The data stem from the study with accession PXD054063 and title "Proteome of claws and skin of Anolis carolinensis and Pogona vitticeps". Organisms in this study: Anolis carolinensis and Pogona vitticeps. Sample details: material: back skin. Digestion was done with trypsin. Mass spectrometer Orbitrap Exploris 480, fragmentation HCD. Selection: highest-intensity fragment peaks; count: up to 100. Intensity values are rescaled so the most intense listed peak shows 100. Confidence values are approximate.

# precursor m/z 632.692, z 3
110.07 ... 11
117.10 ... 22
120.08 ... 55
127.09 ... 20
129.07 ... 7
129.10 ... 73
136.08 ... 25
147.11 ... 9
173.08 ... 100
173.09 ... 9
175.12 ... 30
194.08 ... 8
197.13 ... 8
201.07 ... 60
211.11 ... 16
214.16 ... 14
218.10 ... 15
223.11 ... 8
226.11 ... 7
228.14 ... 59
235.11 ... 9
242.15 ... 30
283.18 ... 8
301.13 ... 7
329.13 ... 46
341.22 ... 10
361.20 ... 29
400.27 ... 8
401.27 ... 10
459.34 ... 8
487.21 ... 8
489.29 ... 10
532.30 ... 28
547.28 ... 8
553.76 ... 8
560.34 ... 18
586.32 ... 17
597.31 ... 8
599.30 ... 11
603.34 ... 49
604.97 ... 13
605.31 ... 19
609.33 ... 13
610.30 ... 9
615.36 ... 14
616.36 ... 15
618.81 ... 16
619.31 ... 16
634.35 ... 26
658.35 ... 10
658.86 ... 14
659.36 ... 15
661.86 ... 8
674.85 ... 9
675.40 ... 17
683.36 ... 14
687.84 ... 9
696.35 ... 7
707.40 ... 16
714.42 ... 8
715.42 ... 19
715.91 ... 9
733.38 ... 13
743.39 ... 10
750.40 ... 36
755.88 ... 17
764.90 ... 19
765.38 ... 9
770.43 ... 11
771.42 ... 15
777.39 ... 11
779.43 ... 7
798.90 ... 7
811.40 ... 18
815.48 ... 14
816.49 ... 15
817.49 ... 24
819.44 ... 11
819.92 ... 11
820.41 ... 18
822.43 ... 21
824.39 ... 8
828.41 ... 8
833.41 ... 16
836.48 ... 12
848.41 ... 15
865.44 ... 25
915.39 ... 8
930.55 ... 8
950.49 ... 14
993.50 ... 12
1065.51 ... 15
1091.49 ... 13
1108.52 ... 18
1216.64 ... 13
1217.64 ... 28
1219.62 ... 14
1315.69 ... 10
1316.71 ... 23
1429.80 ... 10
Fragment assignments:
| m/z | ion |
|---|---|
| 175.12 | y1 +R |
| 400.27 | y3 +PK |
| 615.36 | y5 +TN |
| 714.42 | y6 +V |
| 815.48 | y7 +T |
| 228.14 | b2 +VQ |
| 341.22 | b3 +I |
| 211.11 | b2-NH3 |
| 950.49 | b9-H2O |
Top candidate: VQIQIVGDDLTVTNPKR [90%]
Formula: C82H142N24O27; Explained intensity: 10%; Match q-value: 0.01; Protein: Beta-enolase (ENO3, A0ABM5EJR9)